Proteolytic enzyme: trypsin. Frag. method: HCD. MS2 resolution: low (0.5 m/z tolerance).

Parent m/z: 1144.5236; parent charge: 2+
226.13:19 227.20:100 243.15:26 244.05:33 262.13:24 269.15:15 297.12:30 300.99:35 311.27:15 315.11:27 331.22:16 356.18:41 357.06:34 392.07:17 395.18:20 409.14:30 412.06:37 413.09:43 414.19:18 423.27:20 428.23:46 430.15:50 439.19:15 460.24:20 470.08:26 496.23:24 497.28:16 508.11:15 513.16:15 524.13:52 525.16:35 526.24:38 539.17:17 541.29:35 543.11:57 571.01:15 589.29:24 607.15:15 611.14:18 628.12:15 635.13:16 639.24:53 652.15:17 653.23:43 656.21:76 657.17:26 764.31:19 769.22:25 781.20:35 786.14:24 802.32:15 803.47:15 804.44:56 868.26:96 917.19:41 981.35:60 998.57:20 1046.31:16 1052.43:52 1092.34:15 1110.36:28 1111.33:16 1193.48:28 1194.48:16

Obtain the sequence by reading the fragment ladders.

The neutral mass calculated from the precursor m/z 1144.5236 and charge 2+ is 2287.033 Da.

y ions read from the C-terminal end; the starting point is water plus a proton (19.018):
y2 262.13: +243.11 = a gap that may be D + K/Q, or E + N, or G + W, or R + S (this step gives no order)
y3 409.14: +147.01 = perhaps F, or M(+15.99)
y4 524.13: +114.99 = D
y5 653.23: +129.10 = E
y6 781.20: +127.97 = K/Q
y7 868.26: +87.06 = S
y8 981.35: +113.09 = L/I
y9 1110.36: +129.01 = E
Delta (MH+ - last y): 1177.68 = an unread stretch

The b ions, taken from the N-terminus, build up from a proton (1.007):
b2 227.20: +226.19 = a gap that may be E + P, or L/I + L/I (this step gives no order)
b3 356.18: +128.98 = E
b4 470.08: +113.90 = N
b5 541.29: +71.21 = A
b6 656.21: +114.92 = D
b7 769.22: +113.01 = L/I

Across the two ladders, b 769.22 to the complement of y 1110.36: 409.47 = an unread stretch

These singly charged ions give only part of the sequence: {226.19}ENADL{409.47}ELS(K/Q)ED{147.01}{243.11}. L stands for leucine or isoleucine, which have the same mass.

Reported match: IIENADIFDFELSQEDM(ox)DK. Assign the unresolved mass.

226.19 Da is II, whose residues add up to 226.168.
409.47 Da is FDF, whose residues add up to 409.164.
147.01 Da is M(ox), whose residues add up to 147.035.
243.11 Da is DK, whose residues add up to 243.122.
Its calculated mass is 2287.020 Da, and the precursor gives 2287.033.

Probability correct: 99%
Explained peaks: {"227.20": "b2", "868.26": "y7", "656.21": "b6", "981.35": "y8", "639.24": "b6-NH3", "524.13": "y4", "653.23": "y5", "356.18": "b3", "781.20": "y6", "541.29": "b5", "409.14": "y3", "1110.36": "y9", "657.17": "b6 13C", "470.08": "b4", "769.22": "b7", "262.13": "y2", "764.31": "y6-NH3", "392.07": "y3-NH3", "1111.33": "y9 13C", "513.16": "a5"}